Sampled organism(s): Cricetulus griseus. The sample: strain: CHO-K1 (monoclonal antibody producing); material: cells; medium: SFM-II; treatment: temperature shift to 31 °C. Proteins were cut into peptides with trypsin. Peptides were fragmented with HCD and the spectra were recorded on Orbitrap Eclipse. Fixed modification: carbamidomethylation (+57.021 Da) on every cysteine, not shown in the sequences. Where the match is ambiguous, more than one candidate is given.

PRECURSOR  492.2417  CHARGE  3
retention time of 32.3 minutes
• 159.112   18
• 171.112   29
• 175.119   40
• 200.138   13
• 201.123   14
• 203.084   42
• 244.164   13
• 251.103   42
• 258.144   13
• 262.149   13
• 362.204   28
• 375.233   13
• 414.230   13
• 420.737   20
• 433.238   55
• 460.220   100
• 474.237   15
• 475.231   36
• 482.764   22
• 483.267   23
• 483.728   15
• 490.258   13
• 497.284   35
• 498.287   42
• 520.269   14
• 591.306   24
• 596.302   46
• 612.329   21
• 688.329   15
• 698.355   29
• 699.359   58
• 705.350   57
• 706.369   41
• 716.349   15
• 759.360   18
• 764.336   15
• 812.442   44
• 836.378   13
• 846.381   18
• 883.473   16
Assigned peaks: 362.20 y_3 +SQK, 433.24 y_4 +A, 596.30 y_5 +Y, 759.36 y_6 +Y, 414.23 b_4, 716.35 b_7 +STN, 258.14 y_2-17, 698.36 b_7-18
Leading candidate: GKDISTNYYASQK
Est. probability: 0.90
Modifications: none
Elemental formula: C64H99N17O23
Error: -4.5 ppm
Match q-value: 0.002
Protein match: Endoplasmin (Hsp90b1, G3HQM6)
Species: Cricetulus griseus
Neutral mass: 1473.703 Da
Termini: one end was not made by the enzyme